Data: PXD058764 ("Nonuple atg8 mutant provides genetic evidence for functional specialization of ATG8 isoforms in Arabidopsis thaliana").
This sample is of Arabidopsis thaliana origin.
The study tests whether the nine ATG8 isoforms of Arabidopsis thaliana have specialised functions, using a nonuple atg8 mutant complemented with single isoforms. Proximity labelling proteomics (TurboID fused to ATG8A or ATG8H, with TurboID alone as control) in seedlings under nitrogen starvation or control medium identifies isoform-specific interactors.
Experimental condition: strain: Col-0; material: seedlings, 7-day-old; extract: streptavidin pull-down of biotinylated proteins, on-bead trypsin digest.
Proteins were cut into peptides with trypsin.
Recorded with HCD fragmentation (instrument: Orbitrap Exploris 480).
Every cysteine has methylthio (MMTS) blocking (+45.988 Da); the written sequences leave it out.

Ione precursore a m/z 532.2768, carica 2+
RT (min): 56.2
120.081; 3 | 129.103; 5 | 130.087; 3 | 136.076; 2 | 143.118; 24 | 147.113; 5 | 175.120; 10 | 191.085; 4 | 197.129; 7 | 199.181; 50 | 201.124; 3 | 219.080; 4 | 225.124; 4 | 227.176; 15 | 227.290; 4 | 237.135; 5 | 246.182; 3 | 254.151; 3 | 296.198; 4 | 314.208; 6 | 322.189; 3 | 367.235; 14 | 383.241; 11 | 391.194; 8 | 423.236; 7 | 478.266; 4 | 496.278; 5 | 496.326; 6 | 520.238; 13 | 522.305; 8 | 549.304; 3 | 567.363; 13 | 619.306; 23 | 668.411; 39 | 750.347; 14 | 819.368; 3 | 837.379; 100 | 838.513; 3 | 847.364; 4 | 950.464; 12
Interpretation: LLSMVESER 0.99
Molecular formula: C44H78N12O16S
Calculated mass: 1062.5379 Da
Precursor error: +1.0 ppm
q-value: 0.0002
Species: Arabidopsis thaliana
Precursor neutral mass: 1062.539 Da
Peaks accounted for: {"837.38": "y7", "199.18": "a2", "619.31": "y5", "227.18": "b2", "750.35": "y6", "520.24": "y4", "950.46": "y8", "175.12": "y1", "391.19": "y3", "314.21": "b3", "191.09": "internal-SM-CO", "219.08": "internal-SM", "296.20": "b3-H2O", "819.37": "y7-H2O", "201.12": "internal-LS"}